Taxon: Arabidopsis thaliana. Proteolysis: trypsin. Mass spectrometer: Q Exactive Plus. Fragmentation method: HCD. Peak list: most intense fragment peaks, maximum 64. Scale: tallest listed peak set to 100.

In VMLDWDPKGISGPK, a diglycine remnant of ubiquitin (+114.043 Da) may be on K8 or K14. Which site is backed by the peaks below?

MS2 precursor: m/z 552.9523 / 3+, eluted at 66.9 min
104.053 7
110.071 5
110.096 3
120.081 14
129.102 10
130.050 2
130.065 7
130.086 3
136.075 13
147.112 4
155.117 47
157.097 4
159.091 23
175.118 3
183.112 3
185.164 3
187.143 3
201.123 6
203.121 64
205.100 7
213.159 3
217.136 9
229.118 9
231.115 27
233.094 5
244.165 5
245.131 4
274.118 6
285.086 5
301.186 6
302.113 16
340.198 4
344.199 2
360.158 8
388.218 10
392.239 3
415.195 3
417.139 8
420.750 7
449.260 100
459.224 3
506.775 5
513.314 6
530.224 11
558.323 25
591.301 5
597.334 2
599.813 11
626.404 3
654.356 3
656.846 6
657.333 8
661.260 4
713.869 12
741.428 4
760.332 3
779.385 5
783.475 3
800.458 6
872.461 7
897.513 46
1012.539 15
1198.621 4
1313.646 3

There is a fit between y3+ at 301.186, y4+ at 388.218 and y6+ at 558.323 and K8, and none between y3+ at 301.186, y4+ at 388.218 and y6+ at 558.323 and K14. The modified residue is K8: VMLDWDPK(+114.04)GISGPK.

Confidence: 99%
Peak labels:
m/z 104.053: M immonium
m/z 129.102: y1-H2O+
m/z 130.086: y1-NH3+
m/z 147.112: y1+
m/z 159.091: W immonium
m/z 183.112: internal IS-H2O
m/z 201.123: internal IS
m/z 203.121: a2+
m/z 217.136: internal ML-CO
m/z 229.118: internal LD
m/z 231.115: b2+
m/z 244.165: y2+
m/z 245.131: internal ML
m/z 274.118: internal DW-CO
m/z 301.186: y3+
m/z 302.113: internal DW
m/z 340.198: internal PK(+114.04)
m/z 344.199: b3+
m/z 360.158: internal MLD
m/z 388.218: y4+
m/z 415.195: internal LDW
m/z 417.139: internal DWD
m/z 449.260: y8++
m/z 459.224: b4+
m/z 506.775: y9++
m/z 530.224: internal LDWD
m/z 558.323: y6+
m/z 591.301: y10-NH3++
m/z 597.334: internal PK(+114.04)GIS
m/z 599.813: y10++
m/z 654.356: internal PK(+114.04)GISG
m/z 713.869: y12++
m/z 760.332: b6+
m/z 779.385: y13++
m/z 800.458: y7+
m/z 897.513: y8+
m/z 1012.539: y9+
m/z 1198.621: y10+
m/z 1313.646: y11+